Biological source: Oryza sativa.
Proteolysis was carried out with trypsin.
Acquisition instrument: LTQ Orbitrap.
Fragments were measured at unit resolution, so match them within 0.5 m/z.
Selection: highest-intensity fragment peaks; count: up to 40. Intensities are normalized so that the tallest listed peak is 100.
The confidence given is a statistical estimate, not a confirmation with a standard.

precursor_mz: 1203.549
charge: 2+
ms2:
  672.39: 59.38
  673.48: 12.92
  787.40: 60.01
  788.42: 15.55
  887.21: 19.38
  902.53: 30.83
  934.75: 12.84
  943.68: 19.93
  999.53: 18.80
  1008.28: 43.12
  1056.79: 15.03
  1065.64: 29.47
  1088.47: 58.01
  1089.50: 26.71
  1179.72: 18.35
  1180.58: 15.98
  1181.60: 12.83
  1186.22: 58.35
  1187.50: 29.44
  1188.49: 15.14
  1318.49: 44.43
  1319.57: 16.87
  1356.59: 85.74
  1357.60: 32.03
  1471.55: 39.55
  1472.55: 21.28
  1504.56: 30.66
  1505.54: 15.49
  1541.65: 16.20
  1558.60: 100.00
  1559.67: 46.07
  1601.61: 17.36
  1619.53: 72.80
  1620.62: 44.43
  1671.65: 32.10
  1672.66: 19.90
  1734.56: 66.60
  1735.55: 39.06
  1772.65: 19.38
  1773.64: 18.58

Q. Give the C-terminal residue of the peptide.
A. K, that is, lysine.

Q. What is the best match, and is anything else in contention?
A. YLDELTLSDHMWDDGNSLGPK
Est. probability: 0.99

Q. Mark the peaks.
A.
* 672.39 = y7
* 673.48 = y7 isotope
* 787.40 = y8
* 788.42 = y8 isotope
* 902.53 = y9
* 943.68 = y17++
* 1008.28 = y18++
* 1065.64 = y19++
* 1088.47 = y10
* 1089.50 = y10 isotope
* 1187.50 = b10
* 1188.49 = b10 isotope
* 1318.49 = b11
* 1319.57 = b11 isotope
* 1356.59 = y12
* 1357.60 = y12 isotope
* 1471.55 = y13
* 1472.55 = y13 isotope
* 1504.56 = b12
* 1505.54 = b12 isotope
* 1541.65 = y14-NH3
* 1558.60 = y14
* 1559.67 = y14 isotope
* 1601.61 = b13-H2O
* 1619.53 = b13
* 1620.62 = b13 isotope
* 1671.65 = y15
* 1672.66 = y15 isotope
* 1734.56 = b14
* 1735.55 = b14 isotope
* 1772.65 = y16

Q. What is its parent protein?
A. Proteasome subunit beta (OsJ_30005, B9G4J9), residues 104 to 124 (not unique: other genes encoding it, 1).

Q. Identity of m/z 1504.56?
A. The peak at m/z 1504.56 belongs to b12, i.e. the first 12 residues (YLDELTLSDHMW), charge 1+.

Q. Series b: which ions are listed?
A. b10, b11, b12, b13 and b14.